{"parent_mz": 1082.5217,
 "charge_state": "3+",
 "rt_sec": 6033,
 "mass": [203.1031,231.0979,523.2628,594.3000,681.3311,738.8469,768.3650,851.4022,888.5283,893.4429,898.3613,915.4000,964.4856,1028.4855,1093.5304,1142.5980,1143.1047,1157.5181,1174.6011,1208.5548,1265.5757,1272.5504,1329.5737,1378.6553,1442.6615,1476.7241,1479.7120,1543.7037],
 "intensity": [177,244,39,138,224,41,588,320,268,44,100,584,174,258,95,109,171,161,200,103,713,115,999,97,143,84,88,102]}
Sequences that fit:
#1 TESGFTQM(ox)PPRDILLTIGDEIM(diox)ASANSFR - 35%
#2 none of these - 65%
Interpreted peaks: a2 (203.1031) | b2 (231.0979) | y4 (523.2628) | y5 (594.3000) | y6 (681.3311) | b13²⁺ (738.8469) | b16-H2O²⁺ (893.4429) | b8 (898.3613) | y8 (915.4000) | y9 (1028.4855) | y10 (1157.5181) | y21²⁺ (1174.6011) | y11 (1272.5504) | y12 (1329.5737) | y13 (1442.6615) | y14 (1543.7037)

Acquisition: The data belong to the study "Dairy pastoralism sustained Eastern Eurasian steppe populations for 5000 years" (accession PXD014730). Recorded for this sample: organism: Homo sapiens (ancient); material: dental calculus; extract: demineralized, SP3 protein extraction. The digesting enzyme was trypsin. The mass spectrometer was Q Exactive.